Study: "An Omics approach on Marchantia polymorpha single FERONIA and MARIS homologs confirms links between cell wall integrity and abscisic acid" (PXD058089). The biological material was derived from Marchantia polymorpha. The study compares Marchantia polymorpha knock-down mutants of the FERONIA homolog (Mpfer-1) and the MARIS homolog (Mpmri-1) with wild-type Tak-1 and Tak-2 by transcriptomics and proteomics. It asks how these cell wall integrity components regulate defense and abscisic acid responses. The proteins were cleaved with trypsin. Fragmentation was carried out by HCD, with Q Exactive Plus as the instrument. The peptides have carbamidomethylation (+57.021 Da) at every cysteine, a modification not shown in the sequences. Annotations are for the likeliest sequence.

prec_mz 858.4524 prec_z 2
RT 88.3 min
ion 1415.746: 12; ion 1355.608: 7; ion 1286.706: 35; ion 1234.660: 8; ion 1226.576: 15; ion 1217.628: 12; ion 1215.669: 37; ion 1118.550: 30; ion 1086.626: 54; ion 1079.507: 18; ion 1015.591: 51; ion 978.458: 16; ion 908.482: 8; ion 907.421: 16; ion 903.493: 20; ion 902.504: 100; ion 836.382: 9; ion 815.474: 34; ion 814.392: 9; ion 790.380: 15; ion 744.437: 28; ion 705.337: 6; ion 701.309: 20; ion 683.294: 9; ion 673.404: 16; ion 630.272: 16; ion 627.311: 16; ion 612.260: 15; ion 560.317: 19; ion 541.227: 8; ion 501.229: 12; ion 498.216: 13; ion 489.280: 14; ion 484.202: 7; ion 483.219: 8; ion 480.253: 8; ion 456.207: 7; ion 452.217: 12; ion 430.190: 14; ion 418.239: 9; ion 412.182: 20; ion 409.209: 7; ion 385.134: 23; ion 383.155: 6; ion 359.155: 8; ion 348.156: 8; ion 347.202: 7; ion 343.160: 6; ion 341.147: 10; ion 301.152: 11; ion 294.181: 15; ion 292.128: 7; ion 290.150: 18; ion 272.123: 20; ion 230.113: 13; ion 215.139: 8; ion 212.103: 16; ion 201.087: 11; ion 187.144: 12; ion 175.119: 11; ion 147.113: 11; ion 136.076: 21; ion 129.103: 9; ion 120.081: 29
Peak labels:
y1	175.119
internal AE	201.087
b3-H2O	212.103
b3	230.113
internal AAE	272.123
b4	301.152
internal AAEA	343.160
y3	347.202
internal SAAE	359.155
b5-H2O	412.182
y4	418.239
b5	430.190
b6-H2O	483.219
y5	489.280
b6	501.229
y6	560.317
b7-H2O	612.260
b7	630.272
y7	673.404
b8-H2O	683.294
b8	701.309
y8	744.437
b9	814.392
y9	815.474
y10	902.504
y11	1015.591
y12	1086.626
y13	1215.669
y14	1286.706
y15	1415.746
Suggested sequence: ASAAEAEAISAALAAATAR [99%]
Mods: none; Precursor neutral mass: 1714.890 Da